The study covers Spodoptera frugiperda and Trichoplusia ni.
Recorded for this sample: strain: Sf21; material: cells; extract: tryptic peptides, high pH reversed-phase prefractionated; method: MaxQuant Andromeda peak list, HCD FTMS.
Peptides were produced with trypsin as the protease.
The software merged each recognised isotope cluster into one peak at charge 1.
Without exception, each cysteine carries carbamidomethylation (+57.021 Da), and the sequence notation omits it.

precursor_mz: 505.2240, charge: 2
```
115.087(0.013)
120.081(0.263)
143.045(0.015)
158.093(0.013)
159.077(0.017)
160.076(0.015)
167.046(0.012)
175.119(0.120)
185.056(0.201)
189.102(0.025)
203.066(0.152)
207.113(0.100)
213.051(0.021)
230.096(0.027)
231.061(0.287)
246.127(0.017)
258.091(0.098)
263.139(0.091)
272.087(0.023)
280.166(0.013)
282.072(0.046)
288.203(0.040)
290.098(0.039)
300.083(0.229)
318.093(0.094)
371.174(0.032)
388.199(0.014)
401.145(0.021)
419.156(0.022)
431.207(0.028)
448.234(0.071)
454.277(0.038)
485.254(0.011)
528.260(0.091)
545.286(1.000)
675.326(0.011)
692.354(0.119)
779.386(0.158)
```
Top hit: DDSFPCLR (prob. 99%)
Intensity explained: 81%
Cleavages seen: 6 of 7
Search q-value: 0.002
What each peak is:
```
115.087(0.013) "?"
120.081(0.263) "imm(F)"
143.045(0.015) "?"
158.093(0.013) "y1-NH3"
159.077(0.017) "?"
160.076(0.015) "?"
167.046(0.012) "?"
175.119(0.120) "y1"
185.056(0.201) "?"
189.102(0.025) "?"
203.066(0.152) "a2"
207.113(0.100) "?"
213.051(0.021) "b2-H2O"
230.096(0.027) "internal PC-CO"
231.061(0.287) "b2"
246.127(0.017) "?"
258.091(0.098) "internal PC"
263.139(0.091) "?"
272.087(0.023) "?"
280.166(0.013) "?"
282.072(0.046) "?"
288.203(0.040) "y2"
290.098(0.039) "a3"
300.083(0.229) "b3-H2O"
318.093(0.094) "b3"
371.174(0.032) "internal PCL"
388.199(0.014) "?"
401.145(0.021) "?"
419.156(0.022) "?"
431.207(0.028) "y3-NH3"
448.234(0.071) "y3"
454.277(0.038) "?"
485.254(0.011) "?"
528.260(0.091) "y4-NH3"
545.286(1.000) "y4"
675.326(0.011) "y5-NH3"
692.354(0.119) "y5"
779.386(0.158) "y6"
```